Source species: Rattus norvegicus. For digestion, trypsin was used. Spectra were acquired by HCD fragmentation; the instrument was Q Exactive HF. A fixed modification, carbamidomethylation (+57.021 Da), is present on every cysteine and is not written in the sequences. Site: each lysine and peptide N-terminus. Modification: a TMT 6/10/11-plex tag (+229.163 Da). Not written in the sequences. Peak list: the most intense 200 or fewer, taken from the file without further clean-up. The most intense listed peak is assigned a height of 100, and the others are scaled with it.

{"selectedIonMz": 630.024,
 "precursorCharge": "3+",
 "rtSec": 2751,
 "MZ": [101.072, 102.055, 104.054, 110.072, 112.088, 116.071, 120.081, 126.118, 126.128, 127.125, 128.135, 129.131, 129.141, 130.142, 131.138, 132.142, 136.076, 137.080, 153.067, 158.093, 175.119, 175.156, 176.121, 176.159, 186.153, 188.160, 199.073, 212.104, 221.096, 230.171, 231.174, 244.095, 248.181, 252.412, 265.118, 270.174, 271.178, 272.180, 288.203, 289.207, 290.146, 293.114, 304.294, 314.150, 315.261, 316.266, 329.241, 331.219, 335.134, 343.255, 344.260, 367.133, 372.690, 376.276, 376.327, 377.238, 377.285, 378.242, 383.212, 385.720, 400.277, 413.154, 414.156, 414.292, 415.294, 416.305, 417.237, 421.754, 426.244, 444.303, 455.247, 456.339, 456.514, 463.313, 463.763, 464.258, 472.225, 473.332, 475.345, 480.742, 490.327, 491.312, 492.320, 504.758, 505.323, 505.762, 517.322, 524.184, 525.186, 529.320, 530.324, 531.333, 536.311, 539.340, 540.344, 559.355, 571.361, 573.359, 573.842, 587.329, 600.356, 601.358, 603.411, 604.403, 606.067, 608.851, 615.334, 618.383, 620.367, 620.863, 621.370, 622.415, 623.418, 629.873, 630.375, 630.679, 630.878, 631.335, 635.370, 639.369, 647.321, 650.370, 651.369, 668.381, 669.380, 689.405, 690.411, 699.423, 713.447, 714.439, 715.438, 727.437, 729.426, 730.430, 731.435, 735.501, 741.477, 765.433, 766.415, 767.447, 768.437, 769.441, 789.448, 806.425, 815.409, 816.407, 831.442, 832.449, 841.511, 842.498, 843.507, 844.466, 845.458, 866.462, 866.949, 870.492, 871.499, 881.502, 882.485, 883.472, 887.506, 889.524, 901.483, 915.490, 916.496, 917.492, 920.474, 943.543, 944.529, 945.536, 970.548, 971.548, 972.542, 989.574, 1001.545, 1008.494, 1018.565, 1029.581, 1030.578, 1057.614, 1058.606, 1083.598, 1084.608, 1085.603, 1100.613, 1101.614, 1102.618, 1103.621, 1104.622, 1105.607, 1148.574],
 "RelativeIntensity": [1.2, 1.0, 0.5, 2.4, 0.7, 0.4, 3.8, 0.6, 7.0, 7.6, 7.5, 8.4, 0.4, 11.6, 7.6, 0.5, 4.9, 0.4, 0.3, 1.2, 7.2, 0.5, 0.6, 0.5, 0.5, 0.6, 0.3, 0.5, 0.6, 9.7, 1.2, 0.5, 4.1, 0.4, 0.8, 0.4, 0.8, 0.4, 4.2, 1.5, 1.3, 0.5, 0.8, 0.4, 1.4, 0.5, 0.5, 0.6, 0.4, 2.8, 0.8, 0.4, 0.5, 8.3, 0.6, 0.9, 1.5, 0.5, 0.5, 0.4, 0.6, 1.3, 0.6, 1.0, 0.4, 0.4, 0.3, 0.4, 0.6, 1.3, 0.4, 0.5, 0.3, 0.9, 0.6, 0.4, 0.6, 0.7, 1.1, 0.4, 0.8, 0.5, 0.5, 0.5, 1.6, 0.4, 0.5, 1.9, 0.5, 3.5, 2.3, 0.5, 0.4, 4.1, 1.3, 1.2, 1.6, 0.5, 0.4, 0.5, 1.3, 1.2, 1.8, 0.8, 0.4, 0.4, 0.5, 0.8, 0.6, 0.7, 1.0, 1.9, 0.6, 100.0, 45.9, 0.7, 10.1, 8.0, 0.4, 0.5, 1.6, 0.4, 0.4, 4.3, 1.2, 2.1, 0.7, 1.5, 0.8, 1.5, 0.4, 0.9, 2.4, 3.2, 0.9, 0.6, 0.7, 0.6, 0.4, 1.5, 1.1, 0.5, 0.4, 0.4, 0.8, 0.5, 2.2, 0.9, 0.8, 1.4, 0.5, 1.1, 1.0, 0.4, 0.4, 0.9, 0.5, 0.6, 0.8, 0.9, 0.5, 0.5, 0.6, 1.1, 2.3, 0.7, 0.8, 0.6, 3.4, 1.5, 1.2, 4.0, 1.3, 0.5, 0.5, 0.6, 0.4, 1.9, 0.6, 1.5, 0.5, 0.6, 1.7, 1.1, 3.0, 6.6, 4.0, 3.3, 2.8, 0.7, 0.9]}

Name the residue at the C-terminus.
Lysine, i.e. K.

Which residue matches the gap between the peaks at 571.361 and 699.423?
The difference is 128.062, which corresponds to glutamine (Q), residue mass 128.059.

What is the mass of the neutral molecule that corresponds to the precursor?
1887.050 Da, calculated as (m/z − 1.00728) × 3.

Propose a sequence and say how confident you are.
LLDQSTGLYEYK (99%)

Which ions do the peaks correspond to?
Imm-Q 101.072, Imm-E 102.055, reporter 126.118, reporter 126.128, reporter 127.125, reporter 128.135, reporter 129.131, reporter 129.141, reporter 130.142, reporter 131.138, reporter iso1 132.142, Imm-Y 136.076, Imm-Y iso1 137.080, cleaved tag 230.171, cleaved tag iso1 231.174, y2++ 270.174, a1+ 315.261, a1+ iso1 316.266, b1+ 343.255, b1+ iso1 344.260, y1+ 376.276, b2+ 456.339, y5-H2O++ 463.763, y5-NH3++ 464.258, y2+ 539.340, y2+ iso1 540.344, b3+ 571.361, y3-H2O+ 650.370, y3+ 668.381, y3+ iso1 669.380, b4+ 699.423, b5-H2O+ 768.437, b5-H2O+ iso1 769.441, y4+ 831.442, y4+ iso1 832.449, b6+ 887.506, b7+ 944.529, b7+ iso1 945.536, y6+ 1001.545, b8+ 1057.614